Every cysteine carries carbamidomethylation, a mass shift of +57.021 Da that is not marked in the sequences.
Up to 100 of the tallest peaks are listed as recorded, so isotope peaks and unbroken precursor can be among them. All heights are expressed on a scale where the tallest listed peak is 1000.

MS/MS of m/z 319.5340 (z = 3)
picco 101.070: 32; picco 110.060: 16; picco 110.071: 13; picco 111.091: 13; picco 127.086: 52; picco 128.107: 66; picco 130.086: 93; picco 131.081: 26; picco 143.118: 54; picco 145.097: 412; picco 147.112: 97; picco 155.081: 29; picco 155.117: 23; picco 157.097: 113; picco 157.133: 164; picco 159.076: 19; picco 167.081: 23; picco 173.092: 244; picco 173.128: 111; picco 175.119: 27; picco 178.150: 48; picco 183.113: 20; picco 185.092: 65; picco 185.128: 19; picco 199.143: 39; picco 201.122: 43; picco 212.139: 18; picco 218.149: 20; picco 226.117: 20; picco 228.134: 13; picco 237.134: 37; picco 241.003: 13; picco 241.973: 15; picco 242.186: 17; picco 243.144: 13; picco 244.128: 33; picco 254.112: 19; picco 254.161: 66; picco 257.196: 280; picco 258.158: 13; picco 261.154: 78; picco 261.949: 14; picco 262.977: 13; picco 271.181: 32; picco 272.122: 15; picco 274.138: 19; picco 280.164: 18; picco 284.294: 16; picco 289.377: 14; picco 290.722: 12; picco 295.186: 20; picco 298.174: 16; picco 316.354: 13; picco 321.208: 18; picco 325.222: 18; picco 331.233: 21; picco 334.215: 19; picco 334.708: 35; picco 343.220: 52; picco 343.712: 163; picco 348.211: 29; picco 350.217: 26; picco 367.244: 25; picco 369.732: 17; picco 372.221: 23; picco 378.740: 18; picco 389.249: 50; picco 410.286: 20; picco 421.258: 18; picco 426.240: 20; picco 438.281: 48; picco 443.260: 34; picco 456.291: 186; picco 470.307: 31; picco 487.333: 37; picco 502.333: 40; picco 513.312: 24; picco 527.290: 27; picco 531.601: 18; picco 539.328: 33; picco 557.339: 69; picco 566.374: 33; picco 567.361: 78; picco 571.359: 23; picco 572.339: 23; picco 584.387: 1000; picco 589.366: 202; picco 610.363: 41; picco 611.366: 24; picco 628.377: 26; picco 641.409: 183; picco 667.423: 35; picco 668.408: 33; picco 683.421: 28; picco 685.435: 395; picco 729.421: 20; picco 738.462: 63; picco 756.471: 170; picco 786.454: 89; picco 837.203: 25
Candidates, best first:
#1 VTATPRIAK	high
Modified residues: none
Calculated monoisotopic mass: 955.5815 Da
Error: -1.4 ppm
Intensity explained: 39%
Backbone bonds with an ion: 7 of 8
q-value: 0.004
Organism: Homo sapiens
Observed mass: 955.580 Da
Ion assignments: 584.387 y5+, 685.435 y6+, 756.471 y7+, 173.128 a2+, 147.112 y1+, 130.086 y1-NH3+, 567.361 y5-NH3+, 738.462 y7-H2O+, 343.220 y6++, 438.281 int(PRIA), 201.122 b2+, 487.333 y4+, 334.708 y6-NH3++, 667.423 y6-H2O+, 668.408 y6-NH3+, 470.307 y4-NH3+, 367.244 int(PRI), 331.233 y3+, 183.113 b2-H2O+, 218.149 y2+, 334.215 y6-H2O++, 274.138 int(TAT), 378.740 y7++, 369.732 y7-H2O++

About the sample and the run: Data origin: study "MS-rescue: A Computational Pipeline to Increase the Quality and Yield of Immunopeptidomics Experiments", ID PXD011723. The sample comes from Homo sapiens. Undigested sample; no protease applied. Data acquired on Orbitrap Fusion Lumos.